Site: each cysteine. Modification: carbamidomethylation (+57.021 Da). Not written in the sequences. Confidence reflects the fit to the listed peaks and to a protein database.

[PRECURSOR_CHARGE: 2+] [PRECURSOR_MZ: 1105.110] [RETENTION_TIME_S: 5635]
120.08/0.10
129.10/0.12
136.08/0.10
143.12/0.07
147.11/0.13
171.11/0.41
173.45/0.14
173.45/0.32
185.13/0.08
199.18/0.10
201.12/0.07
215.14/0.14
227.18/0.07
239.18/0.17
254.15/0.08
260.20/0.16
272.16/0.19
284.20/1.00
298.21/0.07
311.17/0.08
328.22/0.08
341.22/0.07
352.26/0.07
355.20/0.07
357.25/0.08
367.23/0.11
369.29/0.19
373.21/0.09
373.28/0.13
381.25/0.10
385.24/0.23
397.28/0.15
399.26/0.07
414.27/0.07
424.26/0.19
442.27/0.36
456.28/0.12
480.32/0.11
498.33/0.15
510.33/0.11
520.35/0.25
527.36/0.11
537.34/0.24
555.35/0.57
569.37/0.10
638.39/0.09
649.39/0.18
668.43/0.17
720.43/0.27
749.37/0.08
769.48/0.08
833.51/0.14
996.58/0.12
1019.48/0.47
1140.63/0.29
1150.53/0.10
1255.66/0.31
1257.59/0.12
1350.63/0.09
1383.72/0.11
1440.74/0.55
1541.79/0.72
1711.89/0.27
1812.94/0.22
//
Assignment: VALITGITGQDGSYLAEFLLK (prob. 99%)
PTMs: none
Molecular formula: C102H165N23O31
Monoisotopic mass: 2208.2042 Da
Intensity explained: 73%
Backbone bonds with an ion: 18 of 20
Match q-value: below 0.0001
Identified fragments:
ion	m/z
b3	284.20
y14	1541.79
b6	555.35
y13	1440.74
b2	171.11
y11	1255.66
y10	1140.63
y6	720.43
y16	1711.89
y4	520.35
b6-18	537.34
int LITG	385.24
y17	1812.94
int ITG	272.16
a4	369.29
y5	649.39
b7	668.43
y2	260.20
b5	498.33
b4	397.28
int IT	215.14
y7	833.51
y1	147.11
y3	373.28
y8	996.58
y1-18	129.10
a6	527.36
y12	1383.72
b5-18	480.32
imm F	120.08
imm Y	136.08
int LI-28	199.18
int TGIT	373.21
int LIT	328.22
b8	769.48
int ITG-18	254.15
int AL	185.13
int ALIT	399.26
int ALI	298.21
int LI	227.18
a2	143.12

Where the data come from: The study's record names Sulfurospirillum multivorans and Sulfurospirillum cavolei NBRC 109482. Digestion: trypsin. Fragmentation was carried out by HCD, with Orbitrap Fusion as the instrument.